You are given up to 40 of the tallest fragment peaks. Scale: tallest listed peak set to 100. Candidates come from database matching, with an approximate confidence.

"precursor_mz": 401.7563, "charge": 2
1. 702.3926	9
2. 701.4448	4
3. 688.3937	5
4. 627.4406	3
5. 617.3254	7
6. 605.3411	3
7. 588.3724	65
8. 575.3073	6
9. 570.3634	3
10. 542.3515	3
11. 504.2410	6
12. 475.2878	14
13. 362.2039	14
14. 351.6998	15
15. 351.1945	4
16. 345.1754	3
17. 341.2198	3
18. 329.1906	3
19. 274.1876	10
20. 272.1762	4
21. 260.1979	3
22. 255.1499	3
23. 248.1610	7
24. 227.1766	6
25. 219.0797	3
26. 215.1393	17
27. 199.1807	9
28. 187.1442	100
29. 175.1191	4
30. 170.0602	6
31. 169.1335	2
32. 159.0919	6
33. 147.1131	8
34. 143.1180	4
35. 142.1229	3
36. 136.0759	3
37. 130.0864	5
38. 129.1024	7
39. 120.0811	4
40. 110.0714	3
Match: TILLNTK (99%)
Molecular formula: C36H67N9O11
Error: +2.5 ppm
Explained intensity: 68%
Backbone bonds with an ion: 5 of 6
Order taken from the database: T1-I2
Peak labels:
  187.1442 a2
  588.3724 y5
  215.1393 b2
  362.2039 y3
  475.2878 y4
  199.1807 int(IL-CO)
  147.1131 y1
  129.1024 y1-H2O
  248.1610 y2
  227.1766 int(IL)
  130.0864 y1-NH3
  570.3634 y5-H2O
  341.2198 int(LLN)
  345.1754 y3-NH3

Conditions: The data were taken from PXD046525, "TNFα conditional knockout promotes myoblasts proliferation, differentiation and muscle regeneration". The sample was taken from Mus musculus. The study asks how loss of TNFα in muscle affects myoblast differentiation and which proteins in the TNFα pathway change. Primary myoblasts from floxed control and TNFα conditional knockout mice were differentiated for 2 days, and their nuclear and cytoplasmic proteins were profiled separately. Experimental condition: material: primary myoblasts; genotype: floxed control (Tnf flox); time: 2 days differentiation; extract: nuclear protein fraction. Proteolytic enzyme: trypsin. Fragmentation by HCD; spectra measured on Orbitrap Exploris 480.